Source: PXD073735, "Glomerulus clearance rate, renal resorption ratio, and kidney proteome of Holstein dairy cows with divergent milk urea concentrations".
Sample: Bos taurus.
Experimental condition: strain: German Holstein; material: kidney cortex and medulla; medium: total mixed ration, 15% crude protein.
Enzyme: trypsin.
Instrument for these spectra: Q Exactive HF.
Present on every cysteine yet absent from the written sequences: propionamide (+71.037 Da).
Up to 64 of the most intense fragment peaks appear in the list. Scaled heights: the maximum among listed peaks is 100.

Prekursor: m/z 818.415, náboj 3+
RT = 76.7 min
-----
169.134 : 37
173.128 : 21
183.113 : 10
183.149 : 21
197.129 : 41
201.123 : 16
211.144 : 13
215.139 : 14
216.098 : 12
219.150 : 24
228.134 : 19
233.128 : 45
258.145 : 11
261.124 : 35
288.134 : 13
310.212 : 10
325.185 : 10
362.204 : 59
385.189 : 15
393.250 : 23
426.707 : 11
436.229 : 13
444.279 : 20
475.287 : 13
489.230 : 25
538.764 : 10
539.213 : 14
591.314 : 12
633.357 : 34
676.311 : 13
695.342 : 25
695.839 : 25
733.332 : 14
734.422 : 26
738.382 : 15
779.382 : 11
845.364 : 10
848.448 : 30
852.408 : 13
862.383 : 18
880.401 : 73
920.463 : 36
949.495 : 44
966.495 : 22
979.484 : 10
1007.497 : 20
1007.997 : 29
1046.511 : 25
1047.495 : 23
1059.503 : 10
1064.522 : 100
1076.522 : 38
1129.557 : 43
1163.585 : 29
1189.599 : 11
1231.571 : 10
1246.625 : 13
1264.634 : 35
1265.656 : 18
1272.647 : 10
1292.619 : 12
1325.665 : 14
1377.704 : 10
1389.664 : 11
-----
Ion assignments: 362.204 (y3 +SQK) | 475.287 (y4 +I) | 633.357 (y6 +GT) | 848.448 (y8 +NT) | 949.495 (y9 +T) | 1064.522 (y10 +D) | 1163.585 (y11 +V) | 1264.634 (y12 +T) | 288.134 (b2 +WT) | 676.311 (b5 +LQM(+15.99)) | 733.332 (b6 +G) | 880.401 (b7 +F) | 1076.522 (b9 +PV) | 1189.599 (b10 +I) | 258.145 (y2-NH3) | 1046.511 (y10-H2O) | 1047.495 (y10-NH3) | 1246.625 (y12-H2O) | 862.383 (b7-H2O) | 1059.503 (b9-NH3) | 1272.647 (b11-H2O) | 852.408 (a7) | 169.134 (int(PV-CO)) | 173.128 (int(TV-CO)) | 183.113 (int(TV-H2O)) | 197.129 (int(PV)) | 201.123 (int(TV)) | 215.139 (int(TL)) | 216.098 (int(TN)) | 310.212 (int(PVI))
Best match: WTLQM(+15.99)GFPVITVDTNTGTISQK
Posterior probability: 0.99
PTMs: oxidation on M5; Elemental formula: C109H173N27O35S; Calculated monoisotopic mass: 2452.2308 Da; Matched intensity: 55%; Cleavages seen: 13 of 21; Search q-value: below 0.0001; Protein match: Aminopeptidase N (ANPEP, P79098); Taxon: Bos taurus; Observed mass: 2452.223 Da; Order not shown by the fragments: W1-T2, L3-M5, P8-V9, N15-T16, G17-T18, S20-K22